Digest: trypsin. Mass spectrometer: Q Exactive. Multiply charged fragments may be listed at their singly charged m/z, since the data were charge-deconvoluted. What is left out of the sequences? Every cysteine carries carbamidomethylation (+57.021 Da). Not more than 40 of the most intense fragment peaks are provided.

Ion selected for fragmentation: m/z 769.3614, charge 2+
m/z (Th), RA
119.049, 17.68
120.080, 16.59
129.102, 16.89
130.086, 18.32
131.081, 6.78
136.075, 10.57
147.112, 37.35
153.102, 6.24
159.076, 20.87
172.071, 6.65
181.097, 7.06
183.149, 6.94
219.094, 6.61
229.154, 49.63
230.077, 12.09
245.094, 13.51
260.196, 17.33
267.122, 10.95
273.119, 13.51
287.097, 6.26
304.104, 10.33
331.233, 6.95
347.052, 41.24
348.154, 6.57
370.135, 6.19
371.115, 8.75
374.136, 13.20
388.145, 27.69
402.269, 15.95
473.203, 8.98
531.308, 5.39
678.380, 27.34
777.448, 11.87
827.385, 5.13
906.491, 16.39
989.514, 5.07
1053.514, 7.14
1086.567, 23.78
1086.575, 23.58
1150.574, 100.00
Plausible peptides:
1) TGNDPM(ox)EVFEAALK | 99%
Calculated mass: 1536.7130 Da | Error: -3.1 ppm | Explained intensity: 69% | Backbone bonds with an ion: 11 of 13 | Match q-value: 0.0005 | Precursor neutral mass: 1536.708 Da
Identified fragments:
120.080 immonium F
129.102 y1-H2O
130.086 y1-NH3
131.081 a2
147.112 y1
159.076 b2
172.071 int GN
230.077 int ND
245.094 int PM(ox)
260.196 y2
273.119 b3
287.097 int GND
331.233 y3
348.154 int FEA
370.135 b4-H2O
371.115 b4-NH3
374.136 int PM(ox)E
388.145 b4
402.269 y4
473.203 int PM(ox)EV
531.308 y5
678.380 y6
777.448 y7
906.491 y8
1086.575 y10-CH4SO
1150.574 y10